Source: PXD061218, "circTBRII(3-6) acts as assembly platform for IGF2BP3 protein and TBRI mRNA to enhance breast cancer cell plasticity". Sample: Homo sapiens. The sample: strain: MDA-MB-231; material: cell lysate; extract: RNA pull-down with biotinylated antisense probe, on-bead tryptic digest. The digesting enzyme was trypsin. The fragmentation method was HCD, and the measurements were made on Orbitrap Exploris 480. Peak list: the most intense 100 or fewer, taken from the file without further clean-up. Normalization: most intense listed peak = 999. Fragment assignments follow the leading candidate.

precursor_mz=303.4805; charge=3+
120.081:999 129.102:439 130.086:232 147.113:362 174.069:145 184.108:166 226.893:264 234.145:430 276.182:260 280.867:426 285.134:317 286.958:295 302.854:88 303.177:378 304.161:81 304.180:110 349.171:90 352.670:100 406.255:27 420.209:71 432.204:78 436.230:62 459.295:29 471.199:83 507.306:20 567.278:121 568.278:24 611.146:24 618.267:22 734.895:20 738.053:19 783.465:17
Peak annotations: 147.113 is y1 +K | 234.145 is y2 +S | 349.171 is y3 +D | 420.209 is y4 +A | 567.278 is y5 +F | 352.670 is y6^2 +H | 129.102 is y1-H2O | 130.086 is y1-NH3 | 285.134 is int(FH) | 432.204 is int(FHF) | 471.199 is int(HFAD) | 120.081 is immonium F | 568.278 is y5 M+1
Best match: GFHFADSK
Certainty: very strong, 99%
Chemical formula: C42H57N11O12
Calculated monoisotopic mass: 907.4188 Da
Mass error: +0.9 ppm
Matched intensity: 58%
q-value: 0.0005
Species: Homo sapiens
Precursor neutral mass: 907.420 Da
Order not fixed by the main ion series: G1-F2